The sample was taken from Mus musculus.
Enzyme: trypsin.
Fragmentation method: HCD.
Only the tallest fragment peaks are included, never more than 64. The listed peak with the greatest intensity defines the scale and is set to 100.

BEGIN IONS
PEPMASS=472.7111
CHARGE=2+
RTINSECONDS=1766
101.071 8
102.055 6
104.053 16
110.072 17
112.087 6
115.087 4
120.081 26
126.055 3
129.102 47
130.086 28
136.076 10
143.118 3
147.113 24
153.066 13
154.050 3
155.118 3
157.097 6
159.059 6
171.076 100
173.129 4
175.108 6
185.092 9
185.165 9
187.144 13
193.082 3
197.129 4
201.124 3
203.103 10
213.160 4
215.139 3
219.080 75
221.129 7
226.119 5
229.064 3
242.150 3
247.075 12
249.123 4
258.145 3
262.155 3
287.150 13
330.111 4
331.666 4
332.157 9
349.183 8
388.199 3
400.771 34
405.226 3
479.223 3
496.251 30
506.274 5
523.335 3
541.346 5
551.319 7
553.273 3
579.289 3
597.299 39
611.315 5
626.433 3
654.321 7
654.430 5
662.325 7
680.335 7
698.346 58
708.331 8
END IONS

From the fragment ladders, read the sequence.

With a charge of 2+, the precursor at m/z 472.7111 amounts to 943.408 Da as a neutral molecule.

Starting from water plus a proton (19.018), the y series reads from the C-terminus:
y2 193.082: +174.064 = a mass that would fit S + S
y3 349.183: +156.101 = R
y4 496.251: +147.068 = F
y5 597.299: +101.048 = T
y6 698.346: +101.047 = T
From the last y ion to the whole peptide (MH+): 246.07 = possibly D + M (order not shown)

The steps fix <246.07>TTFR<174.064>, where a mass stands for residues that they leave open.

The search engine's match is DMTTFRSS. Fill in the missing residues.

The gap of 246.07 is DM, calculated 246.067.
The gap of 174.064 is SS, calculated 174.064.
Whole peptide: calculated 943.407 Da, measured 943.408.

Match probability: 0.99
Annotated peaks: 104.053 (M immonium), 112.087 (R-NH3 immonium), 120.081 (F immonium), 193.082 (y2), 219.080 (a2), 229.064 (b2-H2O), 247.075 (b2), 330.111 (b3-H2O), 332.157 (y3-NH3), 349.183 (y3), 405.226 (internal TFR), 479.223 (y4-NH3), 496.251 (y4), 506.274 (internal TTFR), 579.289 (y5-H2O), 597.299 (y5), 680.335 (y6-H2O), 698.346 (y6)